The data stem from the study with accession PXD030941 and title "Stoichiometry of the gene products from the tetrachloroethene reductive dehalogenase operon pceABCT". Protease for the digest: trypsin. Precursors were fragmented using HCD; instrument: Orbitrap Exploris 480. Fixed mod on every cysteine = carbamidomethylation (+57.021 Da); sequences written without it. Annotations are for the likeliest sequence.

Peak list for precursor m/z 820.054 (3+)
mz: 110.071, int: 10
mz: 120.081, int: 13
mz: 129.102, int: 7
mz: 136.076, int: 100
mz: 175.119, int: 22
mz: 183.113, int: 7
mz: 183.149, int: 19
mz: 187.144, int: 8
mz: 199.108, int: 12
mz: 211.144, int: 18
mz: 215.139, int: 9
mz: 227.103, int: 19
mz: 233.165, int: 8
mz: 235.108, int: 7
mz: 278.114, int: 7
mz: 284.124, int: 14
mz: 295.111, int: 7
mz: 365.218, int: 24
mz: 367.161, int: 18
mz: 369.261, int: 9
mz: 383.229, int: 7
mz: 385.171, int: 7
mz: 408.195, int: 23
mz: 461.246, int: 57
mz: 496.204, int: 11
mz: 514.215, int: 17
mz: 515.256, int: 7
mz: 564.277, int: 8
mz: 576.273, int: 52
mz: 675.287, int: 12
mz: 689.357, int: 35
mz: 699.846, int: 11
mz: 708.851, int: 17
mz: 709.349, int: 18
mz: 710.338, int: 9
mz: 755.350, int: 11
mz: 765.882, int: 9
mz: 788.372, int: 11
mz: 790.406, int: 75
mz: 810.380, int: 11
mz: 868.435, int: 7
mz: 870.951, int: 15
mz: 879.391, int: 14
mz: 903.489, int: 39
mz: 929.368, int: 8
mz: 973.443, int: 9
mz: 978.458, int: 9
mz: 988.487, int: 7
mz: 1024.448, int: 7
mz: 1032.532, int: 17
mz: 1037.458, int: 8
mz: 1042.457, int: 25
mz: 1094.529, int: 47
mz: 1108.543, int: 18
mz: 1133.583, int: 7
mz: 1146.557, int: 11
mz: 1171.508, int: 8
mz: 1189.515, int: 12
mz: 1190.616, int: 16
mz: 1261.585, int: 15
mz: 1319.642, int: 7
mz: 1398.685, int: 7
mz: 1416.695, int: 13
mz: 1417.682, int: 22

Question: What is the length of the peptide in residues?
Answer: It has 23 residues.

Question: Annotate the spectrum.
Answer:
- y1 +R, 175.119
- y5, 461.246
- y6 +D, 576.273
- y7 +I, 689.357
- y8 +T, 790.406
- y9 +I, 903.489
- y10 +E, 1032.532
- y11 +T, 1133.583
- y13 +EG, 1319.642
- y14 +P, 1416.695
- y14++, 708.851
- b3 +IFM[+15.9949], 408.195
- b8, 879.391
- b9 +Y, 1042.457
- y14-H2O, 1398.685
- y14-H2O++, 699.846
- b9-CH4SO, 978.458
- b9-H2O, 1024.448
- a2, 233.165
- int IT-CO, 187.144
- int PE-CO, 199.108
- int IT, 215.139
- int PE, 227.103
- int AY, 235.108
- int PEG, 284.124
- int FM[+15.9949], 295.111
- int PEGT, 385.171
- int PEGTE, 514.215
- immonium F, 120.081
- immonium Y, 136.076
- y14++ iso1, 709.349

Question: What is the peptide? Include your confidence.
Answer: IFM[+15.9949]IGDDAYPEGTEITIDGATGR [high, 99%]

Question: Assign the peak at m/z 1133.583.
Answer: The ion y11 accounts for m/z 1133.583: the last 11 residues (TEITIDGATGR), charge 1+.

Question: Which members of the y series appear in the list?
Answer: y1, y5, y6, y7, y8, y9, y10, y11, y13 and y14.